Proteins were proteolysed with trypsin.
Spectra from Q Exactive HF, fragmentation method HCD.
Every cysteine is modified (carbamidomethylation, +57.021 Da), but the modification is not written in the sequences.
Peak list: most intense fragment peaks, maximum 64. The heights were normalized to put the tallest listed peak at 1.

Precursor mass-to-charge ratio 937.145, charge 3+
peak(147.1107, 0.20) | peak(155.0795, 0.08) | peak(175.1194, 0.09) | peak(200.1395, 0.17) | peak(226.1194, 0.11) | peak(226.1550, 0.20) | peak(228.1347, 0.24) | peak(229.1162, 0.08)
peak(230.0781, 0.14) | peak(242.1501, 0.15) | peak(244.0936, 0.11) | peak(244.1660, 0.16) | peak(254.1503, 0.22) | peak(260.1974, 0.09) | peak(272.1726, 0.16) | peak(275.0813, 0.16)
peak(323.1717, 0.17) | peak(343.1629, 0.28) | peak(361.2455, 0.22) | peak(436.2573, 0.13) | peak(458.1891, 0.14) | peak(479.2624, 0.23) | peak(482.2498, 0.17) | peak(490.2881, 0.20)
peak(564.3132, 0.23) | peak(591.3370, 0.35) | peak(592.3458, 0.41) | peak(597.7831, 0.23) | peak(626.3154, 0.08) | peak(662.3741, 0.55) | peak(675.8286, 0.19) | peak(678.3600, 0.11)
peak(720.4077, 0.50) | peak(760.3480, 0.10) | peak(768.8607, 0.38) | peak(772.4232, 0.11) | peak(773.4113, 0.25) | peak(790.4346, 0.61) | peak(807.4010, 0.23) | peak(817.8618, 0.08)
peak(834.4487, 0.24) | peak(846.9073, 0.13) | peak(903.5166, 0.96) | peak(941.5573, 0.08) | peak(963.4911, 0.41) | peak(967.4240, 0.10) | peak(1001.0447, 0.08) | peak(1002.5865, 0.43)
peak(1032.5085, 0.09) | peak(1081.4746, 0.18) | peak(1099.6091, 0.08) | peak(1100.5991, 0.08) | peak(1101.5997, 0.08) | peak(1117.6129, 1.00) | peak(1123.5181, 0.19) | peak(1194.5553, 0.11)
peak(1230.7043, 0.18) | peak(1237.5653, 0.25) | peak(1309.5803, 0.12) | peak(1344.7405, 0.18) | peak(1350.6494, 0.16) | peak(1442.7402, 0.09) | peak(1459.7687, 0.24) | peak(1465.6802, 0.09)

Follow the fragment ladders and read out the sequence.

The uncharged mass of the precursor at m/z 937.145 (3+) is 2808.413 Da.

The y ions, taken from the C-terminus, build up from water plus a proton (19.018):
y1 147.1107: +128.0929 = K
y2 260.1974: +113.0867 = L/I
y3 361.2455: +101.0481 = T
y4 490.2881: +129.0426 = E
y5 591.3370: +101.0489 = T
y6 662.3741: +71.0371 = A
y7 790.4346: +128.0605 = Q
y8 903.5166: +113.0820 = L/I
y9 1002.5865: +99.0699 = V
y10 1117.6129: +115.0264 = D
y11 1230.7043: +113.0914 = L/I
y12 1344.7405: +114.0362 = N
y13 1459.7687: +115.0282 = D
Remainder from the last y ion to MH+: 1349.65 = residues left unassigned

From the N-terminus, the b series, with one proton (1.007) as its origin:
b ion 254.1503: +253.1430 = a gap, perhaps P + R
b ion 479.2624: +225.1121 = a gap, perhaps P + Q
b ion 592.3458: +113.0834 = L/I
b ion 720.4077: +128.0619 = Q
b ion 834.4487: +114.0410 = N
b ion 963.4911: +129.0424 = E
b ion 1123.5181: +160.0270 = C(+57.02)
b ion 1237.5653: +114.0472 = N
b ion 1350.6494: +113.0841 = L/I
b ion 1465.6802: +115.0308 = D

From these steps alone: <253.1430><225.1121>LQNECNLDNLDVLQATETLK. I and L are not distinguished.

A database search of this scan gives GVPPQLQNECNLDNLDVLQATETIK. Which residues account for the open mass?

GVP weighs 253.143, for the gap of 253.1430.
PQ weighs 225.111, for the gap of 225.1121.
Calculated mass 2808.396 Da; observed 2808.413 Da.

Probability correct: 99%
Peak assignments:
1117.6129,y10
903.5166,y8
790.4346,y7
662.3741,y6
720.4077,b7
1002.5865,y9
963.4911,b9
592.3458,b6
591.3370,y5
343.1629,internal-NLD
773.4113,y7-17
1237.5653,b11
1459.7687,y13
228.1347,internal-NL
834.4487,b8
564.3132,internal-PPQLQ
479.2624,b5
361.2455,y3
254.1503,b3
147.1107,y1
490.2881,y4
226.1550,a3
1123.5181,b10
1230.7043,y11
1344.7405,y12
200.1395,internal-NL-28
323.1717,internal-PPQ
275.0813,internal-CN
1350.6494,b12
242.1501,internal-QL
230.0781,internal-DN
458.1891,internal-DNLD
436.2573,internal-PPQL
226.1194,internal-PQ
244.0936,internal-NE
678.3600,internal-PPQLQN
772.4232,y7-18
1465.6802,b13
1442.7402,y13-17
260.1974,y2
1099.6091,y10-18